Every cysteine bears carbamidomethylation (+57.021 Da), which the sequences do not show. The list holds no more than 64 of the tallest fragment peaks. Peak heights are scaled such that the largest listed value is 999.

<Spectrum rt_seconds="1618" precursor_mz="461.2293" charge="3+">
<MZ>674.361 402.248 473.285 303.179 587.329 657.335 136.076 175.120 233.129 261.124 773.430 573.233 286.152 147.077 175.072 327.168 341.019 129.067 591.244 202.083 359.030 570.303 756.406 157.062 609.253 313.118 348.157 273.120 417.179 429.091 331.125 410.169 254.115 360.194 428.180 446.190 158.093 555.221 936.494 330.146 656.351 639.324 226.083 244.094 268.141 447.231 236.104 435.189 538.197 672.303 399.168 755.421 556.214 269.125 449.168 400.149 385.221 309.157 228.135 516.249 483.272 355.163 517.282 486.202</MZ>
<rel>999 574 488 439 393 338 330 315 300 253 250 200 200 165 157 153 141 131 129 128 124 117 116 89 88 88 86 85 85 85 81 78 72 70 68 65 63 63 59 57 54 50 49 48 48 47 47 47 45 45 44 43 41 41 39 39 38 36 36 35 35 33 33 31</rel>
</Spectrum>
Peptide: SSSSPYVSNAVQR, probability 0.99
Modified residues: none
Molecular formula: C57H92N18O22
Theoretical neutral mass: 1380.6634 Da
Error: +2.0 ppm
Matched intensity: 78%
From protein: Angiopoietin-2 (ANGPT2, O15123)
Residues: 55-67
Peak assignments: {"y1 +R": 175.120, "y2 +Q": 303.179, "y3 +V": 402.248, "y4 +A": 473.285, "y5 +N": 587.329, "y6 +S": 674.361, "y7 +V": 773.430, "y8 +Y": 936.494, "y9++ +P": 517.282, "b2 +SS": 175.072, "b5 +SSP": 446.190, "b6 +Y": 609.253, "y1-NH3": 158.093, "y2-NH3": 286.152, "y3-NH3": 385.221, "y5-NH3": 570.303, "y6-H2O": 656.351, "y6-NH3": 657.335, "y7-H2O": 755.421, "y7-NH3": 756.406, "b2-H2O": 157.062, "b3-H2O": 244.094, "b4-H2O": 331.125, "b5-H2O": 428.180, "b6-H2O": 591.244, "a2": 147.077, "internal SN": 202.083, "internal VQ": 228.135, "internal PY-CO": 233.129, "internal PY": 261.124, "internal SNA": 273.120, "internal SPY-H2O": 330.146, "internal SPY": 348.157, "internal PYV": 360.194, "internal SSPY": 435.189, "immonium Y": 136.076}

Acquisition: The sample was prepared from Homo sapiens. Digestion protease: trypsin. Fragmentation by HCD.